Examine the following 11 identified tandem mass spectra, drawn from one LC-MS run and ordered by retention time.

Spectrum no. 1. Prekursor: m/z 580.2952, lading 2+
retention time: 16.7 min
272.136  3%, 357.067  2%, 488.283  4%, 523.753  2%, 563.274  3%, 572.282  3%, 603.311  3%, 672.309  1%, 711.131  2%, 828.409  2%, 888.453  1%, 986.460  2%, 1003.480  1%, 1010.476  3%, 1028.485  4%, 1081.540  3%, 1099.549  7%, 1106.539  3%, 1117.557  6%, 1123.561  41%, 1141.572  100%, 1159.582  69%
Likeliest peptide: RDREDREAL [90%]
Theoretical neutral mass: 1158.5741 Da
Mass error: +1.5 ppm
Share of listed intensity explained: 35%
Cleavages seen: 6 of 8
Measured neutral mass: 1158.576 Da
Marked peaks:
- parent, 1159.582
- b8, 1028.485
- y4, 488.283
- b8-H2O, 1010.476
- y5, 603.311
- b2, 272.136
- y8-NH3, 986.460
- b6, 828.409
- y8, 1003.480
- y7, 888.453
- b5, 672.309

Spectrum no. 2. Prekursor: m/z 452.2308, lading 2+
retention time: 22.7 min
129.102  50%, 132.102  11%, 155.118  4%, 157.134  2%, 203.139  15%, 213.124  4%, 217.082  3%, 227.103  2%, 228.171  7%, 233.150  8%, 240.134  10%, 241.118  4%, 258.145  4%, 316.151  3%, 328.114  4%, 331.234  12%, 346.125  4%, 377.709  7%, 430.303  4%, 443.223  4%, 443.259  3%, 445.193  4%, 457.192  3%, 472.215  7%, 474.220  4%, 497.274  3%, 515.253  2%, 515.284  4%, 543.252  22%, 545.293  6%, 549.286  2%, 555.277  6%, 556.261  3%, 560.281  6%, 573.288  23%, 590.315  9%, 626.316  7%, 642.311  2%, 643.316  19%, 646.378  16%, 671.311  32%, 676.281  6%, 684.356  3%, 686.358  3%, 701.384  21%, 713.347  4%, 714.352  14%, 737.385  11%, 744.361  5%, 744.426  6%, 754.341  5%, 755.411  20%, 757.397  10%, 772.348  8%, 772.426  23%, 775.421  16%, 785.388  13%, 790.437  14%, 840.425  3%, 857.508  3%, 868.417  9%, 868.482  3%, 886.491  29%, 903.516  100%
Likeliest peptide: REEGAQTL [85%] or anything else [15%]
Theoretical neutral mass: 902.4458 Da
Mass error: +1.4 ppm
Share of listed intensity explained: 16%
Cleavages seen: 4 of 7
Measured neutral mass: 902.447 Da
Marked peaks:
- b6, 671.311
- b5, 543.252
- a6, 643.316
- y1, 132.102
- y2, 233.150
- b4, 472.215
- b7-H2O, 754.341
- parent-H2O(2+), 443.223
Probable second peptide in the scan: KESEVKAL [z=2] - y2 203.139, b2 258.145, y3 331.234, y4 430.303, b4 474.220, b5 573.288, y6 646.378, b6 701.384, y7 775.421

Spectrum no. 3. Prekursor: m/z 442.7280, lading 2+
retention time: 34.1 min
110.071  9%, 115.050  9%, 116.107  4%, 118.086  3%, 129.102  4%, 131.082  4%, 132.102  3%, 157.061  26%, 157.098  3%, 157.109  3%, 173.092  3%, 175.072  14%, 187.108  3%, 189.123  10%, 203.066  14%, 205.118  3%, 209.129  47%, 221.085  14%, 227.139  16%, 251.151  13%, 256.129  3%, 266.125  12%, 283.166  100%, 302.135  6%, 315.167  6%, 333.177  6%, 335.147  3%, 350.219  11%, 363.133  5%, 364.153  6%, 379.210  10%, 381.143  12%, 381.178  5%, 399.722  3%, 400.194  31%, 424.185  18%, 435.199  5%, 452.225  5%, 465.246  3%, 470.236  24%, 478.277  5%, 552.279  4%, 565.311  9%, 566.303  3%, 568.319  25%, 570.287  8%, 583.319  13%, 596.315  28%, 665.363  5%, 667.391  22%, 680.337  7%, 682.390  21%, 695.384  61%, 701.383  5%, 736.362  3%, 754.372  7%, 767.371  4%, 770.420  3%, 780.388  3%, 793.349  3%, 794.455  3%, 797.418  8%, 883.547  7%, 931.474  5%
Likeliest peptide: SDVIHQSV [99%]
Theoretical neutral mass: 883.4399 Da
Mass error: +1.7 ppm
Share of listed intensity explained: 26%
Cleavages seen: 7 of 7
Measured neutral mass: 883.441 Da
Marked peaks:
- y4, 470.236
- y6, 682.390
- b2, 203.066
- a2, 175.072
- y5, 583.319
- internal-VIH, 350.219
- internal-IHQ, 379.210
- H immonium, 110.071
- y5-H2O, 565.311
- y7, 797.418
- b6, 680.337
- y3-H2O, 315.167
- y3, 333.177
- b3, 302.135
- internal-VIHQ, 478.277
- y4-H2O, 452.225
- y6-NH3, 665.363
- b5, 552.279
- b7, 767.371
- y1, 118.086
- y7-NH3, 780.388
- internal-DVIH, 465.246
- y2-H2O, 187.108
- y2, 205.118
Probable second peptide in the scan: SPAKGEPSL [z=2] - y1 132.102, b3 256.129, b6 570.287, y7 701.383, b8 754.372

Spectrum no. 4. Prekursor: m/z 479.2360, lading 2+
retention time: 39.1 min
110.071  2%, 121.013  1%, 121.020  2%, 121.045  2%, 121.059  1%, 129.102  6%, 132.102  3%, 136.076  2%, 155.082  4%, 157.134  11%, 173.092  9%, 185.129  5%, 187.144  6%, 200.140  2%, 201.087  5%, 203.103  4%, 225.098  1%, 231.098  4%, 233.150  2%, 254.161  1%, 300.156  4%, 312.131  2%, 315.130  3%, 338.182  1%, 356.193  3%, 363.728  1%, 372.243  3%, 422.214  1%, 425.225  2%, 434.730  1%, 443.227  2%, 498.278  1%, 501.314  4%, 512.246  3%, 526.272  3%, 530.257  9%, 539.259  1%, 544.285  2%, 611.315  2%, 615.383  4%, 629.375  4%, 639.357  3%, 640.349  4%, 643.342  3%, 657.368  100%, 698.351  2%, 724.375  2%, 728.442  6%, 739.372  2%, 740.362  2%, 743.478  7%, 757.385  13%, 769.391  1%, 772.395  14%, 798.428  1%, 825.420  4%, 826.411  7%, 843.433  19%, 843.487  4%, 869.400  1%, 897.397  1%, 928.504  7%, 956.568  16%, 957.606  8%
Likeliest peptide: AENLSSHSL [99%]
Theoretical neutral mass: 956.4563 Da
Mass error: +1.2 ppm
Share of listed intensity explained: 17%
Cleavages seen: 6 of 8
Measured neutral mass: 956.457 Da
Marked peaks:
- y7, 757.385
- y5, 530.257
- a2, 173.092
- b2, 201.087
- b3, 315.130
- y6, 643.342
- y1, 132.102
- y5-H2O, 512.246
- y3, 356.193
- H immonium, 110.071
- y7-NH3, 740.362
- y4, 443.227
- y7-H2O, 739.372
- y8-NH3, 869.400
- y3-H2O, 338.182

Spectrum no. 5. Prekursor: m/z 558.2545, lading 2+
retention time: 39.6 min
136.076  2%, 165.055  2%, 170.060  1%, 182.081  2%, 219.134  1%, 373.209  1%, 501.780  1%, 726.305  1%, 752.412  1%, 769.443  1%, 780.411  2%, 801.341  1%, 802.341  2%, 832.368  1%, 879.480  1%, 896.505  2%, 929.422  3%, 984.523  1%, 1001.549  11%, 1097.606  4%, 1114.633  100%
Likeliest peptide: WPSEQDPEK [90%]
Theoretical neutral mass: 1114.4931 Da
Mass error: +1.2 ppm
Share of listed intensity explained: 4%
Cleavages seen: 3 of 8
Measured neutral mass: 1114.494 Da
Marked peaks:
- y8, 929.422
- y7, 832.368
- y3, 373.209

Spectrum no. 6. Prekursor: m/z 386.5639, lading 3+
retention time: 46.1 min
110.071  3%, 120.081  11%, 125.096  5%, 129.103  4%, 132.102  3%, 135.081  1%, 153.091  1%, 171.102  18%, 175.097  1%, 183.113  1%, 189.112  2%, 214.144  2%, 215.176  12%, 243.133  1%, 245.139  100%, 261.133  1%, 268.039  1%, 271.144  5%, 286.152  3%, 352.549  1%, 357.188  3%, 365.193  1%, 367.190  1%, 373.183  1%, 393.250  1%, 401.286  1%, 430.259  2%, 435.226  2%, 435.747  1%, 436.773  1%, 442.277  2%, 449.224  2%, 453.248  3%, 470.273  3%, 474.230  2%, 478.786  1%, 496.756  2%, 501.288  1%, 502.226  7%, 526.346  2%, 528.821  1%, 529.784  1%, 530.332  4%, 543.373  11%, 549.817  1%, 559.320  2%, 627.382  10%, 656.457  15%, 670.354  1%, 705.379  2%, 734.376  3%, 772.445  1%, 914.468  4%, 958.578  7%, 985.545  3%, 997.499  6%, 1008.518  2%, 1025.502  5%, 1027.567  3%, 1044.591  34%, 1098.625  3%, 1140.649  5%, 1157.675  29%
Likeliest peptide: RESEIRVRL [90%]
Theoretical neutral mass: 1156.6677 Da
Mass error: +1.9 ppm
Share of listed intensity explained: 21%
Cleavages seen: 7 of 8
Measured neutral mass: 1156.670 Da
Marked peaks:
- parent, 1157.675
- y5, 656.457
- y4, 543.373
- b4, 502.226
- b2, 286.152
- y1, 132.102
- a4, 474.230
- y4-NH3, 526.346
- y6(2+), 393.250
- b3, 373.183
- b7(2+), 435.747
- y8(2+), 501.288
- y7(2+), 436.773

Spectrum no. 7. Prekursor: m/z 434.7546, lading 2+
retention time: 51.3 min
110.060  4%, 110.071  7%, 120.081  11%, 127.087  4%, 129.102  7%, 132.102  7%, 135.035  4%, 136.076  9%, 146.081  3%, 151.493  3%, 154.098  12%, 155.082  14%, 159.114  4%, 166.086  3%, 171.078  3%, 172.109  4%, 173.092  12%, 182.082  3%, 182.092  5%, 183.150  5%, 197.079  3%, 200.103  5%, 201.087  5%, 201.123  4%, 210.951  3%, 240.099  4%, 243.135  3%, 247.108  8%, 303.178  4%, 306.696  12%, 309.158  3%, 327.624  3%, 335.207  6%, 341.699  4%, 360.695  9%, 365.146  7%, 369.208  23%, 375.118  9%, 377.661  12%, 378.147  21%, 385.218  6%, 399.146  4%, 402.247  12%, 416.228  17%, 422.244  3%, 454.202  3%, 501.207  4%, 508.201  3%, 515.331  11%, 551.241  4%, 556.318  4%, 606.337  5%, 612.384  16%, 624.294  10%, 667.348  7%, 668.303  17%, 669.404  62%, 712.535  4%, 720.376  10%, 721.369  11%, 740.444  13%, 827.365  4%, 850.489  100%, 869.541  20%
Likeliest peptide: QAGPLRNL [99%]
Theoretical neutral mass: 867.4926 Da
Mass error: +2.3 ppm
Share of listed intensity explained: 34%
Cleavages seen: 6 of 7
Measured neutral mass: 867.495 Da
Marked peaks:
- y6, 669.404
- b7(2+), 369.208
- y5, 612.384
- y7, 740.444
- y3, 402.247
- y5(2+), 306.696
- y4, 515.331
- b7-NH3, 720.376
- b7-NH3(2+), 360.695
- y1, 132.102
- y6(2+), 335.207
- y3-NH3, 385.218
- b2-H2O, 182.092
- b6-NH3, 606.337
- b2, 200.103
- a2, 172.109
- b6-H2O(2+), 303.178
- b3-NH3, 240.099

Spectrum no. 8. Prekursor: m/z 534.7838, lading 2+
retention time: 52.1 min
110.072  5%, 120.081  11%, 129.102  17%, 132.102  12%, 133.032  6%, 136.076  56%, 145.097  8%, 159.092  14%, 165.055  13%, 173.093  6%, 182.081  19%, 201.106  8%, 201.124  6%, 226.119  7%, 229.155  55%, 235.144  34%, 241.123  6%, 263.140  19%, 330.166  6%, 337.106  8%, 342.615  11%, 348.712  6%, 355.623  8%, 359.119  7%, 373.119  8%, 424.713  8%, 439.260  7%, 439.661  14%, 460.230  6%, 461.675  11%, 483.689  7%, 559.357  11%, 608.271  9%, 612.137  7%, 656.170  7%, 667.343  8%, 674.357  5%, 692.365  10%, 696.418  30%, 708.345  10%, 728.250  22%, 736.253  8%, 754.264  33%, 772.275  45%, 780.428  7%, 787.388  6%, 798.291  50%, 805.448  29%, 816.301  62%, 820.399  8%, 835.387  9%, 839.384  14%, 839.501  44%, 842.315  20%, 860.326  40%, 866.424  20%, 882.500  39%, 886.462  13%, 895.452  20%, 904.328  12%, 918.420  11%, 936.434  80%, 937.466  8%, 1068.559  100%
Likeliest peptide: GEWHRVTAL [90%]
Theoretical neutral mass: 1067.5512 Da
Mass error: +1.7 ppm
Share of listed intensity explained: 21%
Cleavages seen: 5 of 8
Measured neutral mass: 1067.553 Da
Marked peaks:
- parent, 1068.559
- y7, 882.500
- y6, 696.418
- b7, 866.424
- W immonium, 159.092
- y1, 132.102
- y5, 559.357
- b8, 937.466
- b7-H2O(2+), 424.713
- b8-H2O(2+), 460.230
- y6(2+), 348.712
- H immonium, 110.072
Probable second peptide in the scan: ATDLTREVY [z=2] - b2 173.093, y1 182.081, y5 667.343, y6 780.428, b8 886.462, y7 895.452

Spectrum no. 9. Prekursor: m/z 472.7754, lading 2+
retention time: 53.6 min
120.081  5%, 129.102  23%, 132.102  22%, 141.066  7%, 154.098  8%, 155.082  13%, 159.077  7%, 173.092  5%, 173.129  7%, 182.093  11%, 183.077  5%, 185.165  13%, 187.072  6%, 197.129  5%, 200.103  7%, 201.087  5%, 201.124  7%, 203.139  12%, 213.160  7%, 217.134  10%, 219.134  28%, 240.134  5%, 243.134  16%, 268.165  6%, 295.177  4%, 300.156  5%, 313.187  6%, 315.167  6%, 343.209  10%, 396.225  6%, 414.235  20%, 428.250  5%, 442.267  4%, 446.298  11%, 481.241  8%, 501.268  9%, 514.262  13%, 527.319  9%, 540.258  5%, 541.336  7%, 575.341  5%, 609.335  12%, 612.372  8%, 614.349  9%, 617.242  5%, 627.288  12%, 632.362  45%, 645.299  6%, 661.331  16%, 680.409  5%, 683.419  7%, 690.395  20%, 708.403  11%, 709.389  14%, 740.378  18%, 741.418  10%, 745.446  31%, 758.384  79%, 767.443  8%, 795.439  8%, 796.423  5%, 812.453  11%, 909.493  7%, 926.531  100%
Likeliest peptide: QAIGEKVSL [99%]
Theoretical neutral mass: 943.5338 Da
Mass error: +2.5 ppm
Share of listed intensity explained: 35%
Cleavages seen: 6 of 8
Measured neutral mass: 943.536 Da
Marked peaks:
- y6, 632.362
- y7, 745.446
- y2, 219.134
- y1, 132.102
- internal-GEKV, 414.235
- b7-NH3, 709.389
- b6-H2O, 609.335
- b7-H2O, 708.403
- y4, 446.298
- b2-H2O, 182.093
- y6-H2O, 614.349
- b8-H2O, 795.439
- b5-H2O, 481.241
- y2-H2O, 201.124
- b2, 200.103
- internal-GEK, 315.167
- b3, 313.187
- internal-IGEK, 428.250
- b2-NH3, 183.077
- y5, 575.341
- b8-NH3, 796.423
- internal-IGE, 300.156
- b3-H2O, 295.177

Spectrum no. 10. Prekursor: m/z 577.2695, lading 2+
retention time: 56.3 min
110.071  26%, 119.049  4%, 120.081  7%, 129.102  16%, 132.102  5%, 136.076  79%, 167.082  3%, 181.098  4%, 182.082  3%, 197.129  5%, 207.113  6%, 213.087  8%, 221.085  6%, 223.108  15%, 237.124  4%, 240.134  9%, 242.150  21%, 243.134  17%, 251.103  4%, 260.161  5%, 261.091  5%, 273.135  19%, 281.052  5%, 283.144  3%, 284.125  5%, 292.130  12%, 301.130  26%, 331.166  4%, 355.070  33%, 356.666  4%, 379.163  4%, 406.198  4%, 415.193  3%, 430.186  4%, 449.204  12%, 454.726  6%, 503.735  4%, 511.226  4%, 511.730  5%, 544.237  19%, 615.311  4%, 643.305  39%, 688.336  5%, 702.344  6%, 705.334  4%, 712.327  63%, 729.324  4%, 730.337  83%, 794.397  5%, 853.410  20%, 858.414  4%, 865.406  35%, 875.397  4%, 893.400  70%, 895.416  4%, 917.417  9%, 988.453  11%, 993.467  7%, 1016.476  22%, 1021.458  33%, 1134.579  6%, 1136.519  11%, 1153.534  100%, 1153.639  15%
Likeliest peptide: HYFEKPDAF [99%]
Theoretical neutral mass: 1152.5240 Da
Mass error: +0.4 ppm
Share of listed intensity explained: 36%
Cleavages seen: 5 of 8
Measured neutral mass: 1152.524 Da
Marked peaks:
- parent, 1153.534
- Y immonium, 136.076
- b2, 301.130
- H immonium, 110.071
- y8, 1016.476
- y7, 853.410
- a2, 273.135
- y4, 449.204
- b8, 988.453
- b7, 917.417
- F immonium, 120.081
- y6-H2O, 688.336
- internal-PDA, 284.125
- b5, 705.334
- b3-H2O, 430.186
- y2, 237.124

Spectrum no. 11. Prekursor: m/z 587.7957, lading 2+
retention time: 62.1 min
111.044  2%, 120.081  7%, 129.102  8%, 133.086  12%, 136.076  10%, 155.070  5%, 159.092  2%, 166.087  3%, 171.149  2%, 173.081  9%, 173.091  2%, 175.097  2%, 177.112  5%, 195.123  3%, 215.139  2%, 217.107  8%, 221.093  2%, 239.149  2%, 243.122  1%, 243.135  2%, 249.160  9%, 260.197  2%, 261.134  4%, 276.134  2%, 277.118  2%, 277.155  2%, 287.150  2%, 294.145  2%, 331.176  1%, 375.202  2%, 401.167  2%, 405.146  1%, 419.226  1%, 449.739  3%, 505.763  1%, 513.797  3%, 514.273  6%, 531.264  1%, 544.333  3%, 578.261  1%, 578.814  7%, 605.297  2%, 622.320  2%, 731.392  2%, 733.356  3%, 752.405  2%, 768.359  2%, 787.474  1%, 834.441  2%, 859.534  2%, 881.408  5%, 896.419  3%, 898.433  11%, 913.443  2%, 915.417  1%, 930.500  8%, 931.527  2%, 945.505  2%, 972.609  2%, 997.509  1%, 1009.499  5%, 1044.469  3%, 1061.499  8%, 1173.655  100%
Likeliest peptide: IYKSIM[Oxidation]EQF [99%]
Theoretical neutral mass: 1173.5740 Da
Mass error: +2.4 ppm
Share of listed intensity explained: 24%
Cleavages seen: 5 of 8
Measured neutral mass: 1173.577 Da
Marked peaks:
- y7, 898.433
- Y immonium, 136.076
- a2, 249.160
- y8, 1061.499
- F immonium, 120.081
- y7-NH3, 881.408
- b8, 1009.499
- y8-NH3, 1044.469
- y1, 166.087
- b2, 277.155
- y2-NH3, 277.118
- b6, 752.405
- y7-CH4SO, 834.441
- b8-CH4SO, 945.505
- y2, 294.145
- y2-H2O, 276.134
- internal-M[Oxidation]EQ, 405.146

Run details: Sample origin: Homo sapiens. Sample conditions: material: primary tumor tissue (large intestine); clinical group: colorectal adenocarcinoma; extract: HLA class I peptides (W6/32 immunoprecipitation). Measurement was carried out with no protease digestion. Spectra were acquired on Orbitrap Ascend.